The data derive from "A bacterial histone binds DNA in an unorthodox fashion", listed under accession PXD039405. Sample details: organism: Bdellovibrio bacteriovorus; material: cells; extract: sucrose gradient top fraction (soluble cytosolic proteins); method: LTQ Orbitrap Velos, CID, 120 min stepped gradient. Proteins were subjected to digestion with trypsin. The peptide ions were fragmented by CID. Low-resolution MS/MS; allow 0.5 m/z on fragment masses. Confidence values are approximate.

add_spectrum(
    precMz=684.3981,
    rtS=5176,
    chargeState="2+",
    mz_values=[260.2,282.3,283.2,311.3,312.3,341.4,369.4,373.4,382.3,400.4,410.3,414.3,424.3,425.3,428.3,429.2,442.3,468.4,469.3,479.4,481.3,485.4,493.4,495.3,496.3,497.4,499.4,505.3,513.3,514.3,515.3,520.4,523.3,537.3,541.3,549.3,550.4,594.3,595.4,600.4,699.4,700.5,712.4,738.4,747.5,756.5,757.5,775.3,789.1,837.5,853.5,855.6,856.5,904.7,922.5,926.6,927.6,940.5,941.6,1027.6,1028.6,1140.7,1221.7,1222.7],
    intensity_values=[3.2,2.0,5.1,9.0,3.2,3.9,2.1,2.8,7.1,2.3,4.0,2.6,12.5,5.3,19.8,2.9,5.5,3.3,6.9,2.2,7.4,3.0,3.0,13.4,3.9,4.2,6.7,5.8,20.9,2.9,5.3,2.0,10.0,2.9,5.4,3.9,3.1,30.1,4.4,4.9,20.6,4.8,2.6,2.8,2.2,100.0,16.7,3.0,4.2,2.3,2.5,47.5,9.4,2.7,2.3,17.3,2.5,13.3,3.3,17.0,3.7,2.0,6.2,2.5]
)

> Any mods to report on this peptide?
None to report.

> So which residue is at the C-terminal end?
Lysine (K)

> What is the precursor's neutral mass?
M = (m/z − 1.00728) × 2 = 1366.782 Da.

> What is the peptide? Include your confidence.
GAVITAVSPGSPALK (high, 99%)

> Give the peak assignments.
756.5 y8; 855.6 y9; 594.3 b7-H2O; 513.3 b6; 699.4 b8; 428.3 y4; 926.6 y10; 1027.6 y11; 757.5 y8 13C; 495.3 b6-H2O; 940.5 b11; 424.3 b5-H2O; 856.5 y9 13C; 442.3 b5; 515.3 y5; 700.5 b8 13C; 595.4 b7-H2O 13C; 497.4 y5-H2O; 410.3 y4-H2O; 341.4 b4; 1028.6 y11 13C; 941.6 b11 13C; 260.2 y2; 485.4 a6; 429.2 y4 13C; 738.4 y8-H2O; 414.3 a5; 927.6 y10 13C; 853.5 b10; 922.5 b11-H2O; 837.5 y9-H2O; 1140.7 y12

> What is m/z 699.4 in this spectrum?
m/z 699.4 is b8: the first 8 residues (GAVITAVS), charge 1+.